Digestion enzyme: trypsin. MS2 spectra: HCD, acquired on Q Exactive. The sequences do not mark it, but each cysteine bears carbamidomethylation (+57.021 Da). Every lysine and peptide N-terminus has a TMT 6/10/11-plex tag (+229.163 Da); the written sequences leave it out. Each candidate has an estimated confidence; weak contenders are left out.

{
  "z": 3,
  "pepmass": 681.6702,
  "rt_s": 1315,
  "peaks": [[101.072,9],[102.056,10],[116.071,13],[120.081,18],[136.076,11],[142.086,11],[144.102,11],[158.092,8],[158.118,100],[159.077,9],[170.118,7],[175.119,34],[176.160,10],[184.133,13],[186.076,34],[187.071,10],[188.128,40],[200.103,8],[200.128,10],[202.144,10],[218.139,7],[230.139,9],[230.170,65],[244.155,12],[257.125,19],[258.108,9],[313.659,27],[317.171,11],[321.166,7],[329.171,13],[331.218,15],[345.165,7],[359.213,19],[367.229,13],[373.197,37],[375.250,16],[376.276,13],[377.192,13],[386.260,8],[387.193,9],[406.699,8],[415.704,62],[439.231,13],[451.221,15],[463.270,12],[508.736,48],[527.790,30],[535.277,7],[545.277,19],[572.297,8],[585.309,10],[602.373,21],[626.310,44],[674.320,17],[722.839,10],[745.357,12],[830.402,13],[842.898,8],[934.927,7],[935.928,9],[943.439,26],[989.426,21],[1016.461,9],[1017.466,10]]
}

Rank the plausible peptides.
{"EGEEAEDEKETYR": "99%"}

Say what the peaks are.
y(1) at 175.119, y(3) at 439.231, y(5)^2 at 463.270, y(6)^2 at 527.790, y(7)^2 at 585.309, y(12)^2 at 842.898, b(1) at 359.213, b(3) at 545.277, b(4) at 674.320, b(5) at 745.357, b(7) at 989.426, y(1)-17 at 158.092, a(1) at 331.218, E immonium at 102.056, Y immonium at 136.076, tag ion at 230.170

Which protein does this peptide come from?
Trem-like transcript 1 protein (Treml1, Q8K558), residues 132 to 144.

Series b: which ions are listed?
b1, b3, b4, b5 and b7.

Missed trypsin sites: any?
1 in total, after K9.

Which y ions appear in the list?
y1, y3, y5, y6, y7 and y12.